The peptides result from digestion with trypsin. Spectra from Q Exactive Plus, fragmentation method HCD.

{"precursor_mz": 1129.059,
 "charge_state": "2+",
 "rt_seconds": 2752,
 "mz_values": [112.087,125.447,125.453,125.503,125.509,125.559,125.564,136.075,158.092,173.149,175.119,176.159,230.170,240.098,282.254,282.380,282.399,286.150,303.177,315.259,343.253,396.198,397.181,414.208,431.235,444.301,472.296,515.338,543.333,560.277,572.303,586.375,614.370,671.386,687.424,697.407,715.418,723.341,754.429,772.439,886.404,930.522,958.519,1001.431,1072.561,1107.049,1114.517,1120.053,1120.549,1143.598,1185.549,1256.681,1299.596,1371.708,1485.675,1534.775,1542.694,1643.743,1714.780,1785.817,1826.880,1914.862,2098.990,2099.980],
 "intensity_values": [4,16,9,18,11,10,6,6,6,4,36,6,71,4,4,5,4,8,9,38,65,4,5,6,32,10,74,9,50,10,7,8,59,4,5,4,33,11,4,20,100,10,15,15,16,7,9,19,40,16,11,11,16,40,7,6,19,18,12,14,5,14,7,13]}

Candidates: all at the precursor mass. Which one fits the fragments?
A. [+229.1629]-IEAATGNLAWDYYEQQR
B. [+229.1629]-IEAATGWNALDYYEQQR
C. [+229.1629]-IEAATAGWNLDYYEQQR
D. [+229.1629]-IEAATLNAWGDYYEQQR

[+229.1629]-IEAATGWNALDYYEQQR, listed as B.

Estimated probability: 0.99
Assigned peaks: 112.087 = R-NH3 immonium; 136.075 = Y immonium; 158.092 = y1-NH3; 175.119 = y1; 230.170 = intact tag; 286.150 = y2-NH3; 303.177 = y2; 315.259 = a1; 343.253 = b1; 414.208 = y3-NH3; 431.235 = y3; 444.301 = a2; 472.296 = b2; 515.338 = a3; 543.333 = b3; 560.277 = y4; 586.375 = a4; 614.370 = b4; 687.424 = a5; 697.407 = b5-H2O; 715.418 = b5; 723.341 = y5; 754.429 = b6-H2O; 772.439 = b6; 886.404 = y6; 930.522 = a7; 958.519 = b7; 1001.431 = y7; 1072.561 = b8; 1114.517 = y8; 1120.053 = parent-H2O++; 1120.549 = parent-NH3++; 1143.598 = b9; 1185.549 = y9; 1256.681 = b10; 1299.596 = y10; 1371.708 = b11; 1485.675 = y11; 1534.775 = b12; 1542.694 = y12; 1643.743 = y13; 1714.780 = y14; 1785.817 = y15; 1826.880 = b14; 1914.862 = y16